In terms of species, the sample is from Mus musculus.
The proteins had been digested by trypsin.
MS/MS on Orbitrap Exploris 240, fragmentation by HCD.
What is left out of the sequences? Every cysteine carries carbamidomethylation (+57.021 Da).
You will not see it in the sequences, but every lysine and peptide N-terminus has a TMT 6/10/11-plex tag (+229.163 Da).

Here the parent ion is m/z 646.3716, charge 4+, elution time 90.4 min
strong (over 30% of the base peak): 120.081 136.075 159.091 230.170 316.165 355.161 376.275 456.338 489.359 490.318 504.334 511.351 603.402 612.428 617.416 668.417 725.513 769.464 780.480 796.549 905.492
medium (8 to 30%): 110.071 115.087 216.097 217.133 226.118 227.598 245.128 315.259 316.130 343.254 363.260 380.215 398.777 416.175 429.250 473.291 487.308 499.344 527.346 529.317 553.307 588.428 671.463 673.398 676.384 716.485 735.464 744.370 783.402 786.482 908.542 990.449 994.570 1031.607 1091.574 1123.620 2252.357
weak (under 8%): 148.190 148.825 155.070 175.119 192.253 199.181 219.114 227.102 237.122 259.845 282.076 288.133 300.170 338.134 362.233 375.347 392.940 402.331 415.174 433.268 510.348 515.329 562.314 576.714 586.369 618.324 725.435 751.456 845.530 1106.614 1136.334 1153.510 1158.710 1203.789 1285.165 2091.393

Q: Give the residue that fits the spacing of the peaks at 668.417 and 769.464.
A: The interval measures 101.047 and matches threonine (T), residue mass 101.048.

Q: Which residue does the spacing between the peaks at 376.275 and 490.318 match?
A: It works out to 114.043, which fits asparagine (N) (residue mass 114.043).

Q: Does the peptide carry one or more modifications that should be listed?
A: No, there is none to report.

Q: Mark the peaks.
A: y1 376.28, y2 490.32, y3 603.40, y4 716.49, y5 845.53, y6 1031.61, b1 343.25, b2 456.34, b4 668.42, b5 769.46, b7 994.57, b8 1123.62, y2-NH3 473.29, b5-H2O 751.46, a1 315.26, int. PFA 316.17, int. PQE 355.16, int. PFAL 429.25, int. PFALWE 744.37, Imm-F 120.08, Imm-W 159.09, intact tag 230.17

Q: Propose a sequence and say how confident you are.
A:
  ILPDTPQEPFALWEILNK (0.99)
Likely also present: ALDFTQWLM(ox)VLK, charge 3, m/z 647.04; its peaks: y2 489.36, b3 529.32, y3 588.43, b4 676.38, y4 735.46, b6 905.49, b7 1091.57